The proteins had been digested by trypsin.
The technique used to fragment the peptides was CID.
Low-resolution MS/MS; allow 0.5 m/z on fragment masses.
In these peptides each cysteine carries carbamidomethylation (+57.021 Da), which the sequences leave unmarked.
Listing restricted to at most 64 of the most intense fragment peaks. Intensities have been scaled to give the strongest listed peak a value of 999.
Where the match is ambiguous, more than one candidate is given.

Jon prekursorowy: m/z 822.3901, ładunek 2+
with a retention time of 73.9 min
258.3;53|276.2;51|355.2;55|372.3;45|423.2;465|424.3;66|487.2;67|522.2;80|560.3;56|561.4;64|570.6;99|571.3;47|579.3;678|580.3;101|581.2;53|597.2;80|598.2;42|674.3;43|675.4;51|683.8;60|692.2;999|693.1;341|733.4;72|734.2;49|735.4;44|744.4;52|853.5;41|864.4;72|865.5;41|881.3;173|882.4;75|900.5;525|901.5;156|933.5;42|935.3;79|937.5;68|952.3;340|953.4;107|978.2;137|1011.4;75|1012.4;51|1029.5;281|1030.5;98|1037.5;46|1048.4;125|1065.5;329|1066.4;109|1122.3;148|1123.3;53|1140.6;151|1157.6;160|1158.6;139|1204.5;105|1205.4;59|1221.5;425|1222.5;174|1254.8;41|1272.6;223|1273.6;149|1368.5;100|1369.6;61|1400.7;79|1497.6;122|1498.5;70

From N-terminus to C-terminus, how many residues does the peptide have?
It contains 14 residues.

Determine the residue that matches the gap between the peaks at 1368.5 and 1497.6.
Peak-to-peak difference 129.1; matches glutamate (E), residue mass 129.0.

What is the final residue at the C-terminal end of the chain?
Residue: lysine (K).

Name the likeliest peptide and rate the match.
NEQDQEHALGVFEK
Assignment confidence: 99%

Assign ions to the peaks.
y2+ at 276.2 | y3+ at 423.2 | y4+ at 522.2 | y5+ at 579.3 | y6+ at 692.2 | y8+ at 900.5 | y9+ at 1029.5 | y10+ at 1157.6 | y11+ at 1272.6 | y12+ at 1400.7 | b3+ at 372.3 | b4+ at 487.2 | b6+ at 744.4 | b7+ at 881.3 | b8+ at 952.3 | b9+ at 1065.5 | b10+ at 1122.3 | b11+ at 1221.5 | b12+ at 1368.5 | b13+ at 1497.6 | y6-H2O+ at 674.3 | y6-NH3+ at 675.4 | y10-NH3+ at 1140.6 | b3-NH3+ at 355.2 | b5-H2O+ at 597.2 | b7-NH3+ at 864.4 | b8-NH3+ at 935.3 | b9-NH3+ at 1048.4 | b11-NH3+ at 1204.5 | a9+ at 1037.5 | y3+ iso1 at 424.3 | y5+ iso1 at 580.3 | y6+ iso1 at 693.1 | b7-NH3+ iso1 at 865.5 | y8+ iso1 at 901.5 | b8+ iso1 at 953.4 | y9+ iso1 at 1030.5 | b9+ iso1 at 1066.4 | b10+ iso1 at 1123.3 | y10+ iso1 at 1158.6 | b11-NH3+ iso1 at 1205.4 | b11+ iso1 at 1222.5 | y11+ iso1 at 1273.6 | b12+ iso1 at 1369.6 | b13+ iso1 at 1498.5

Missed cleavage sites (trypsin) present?
No, none.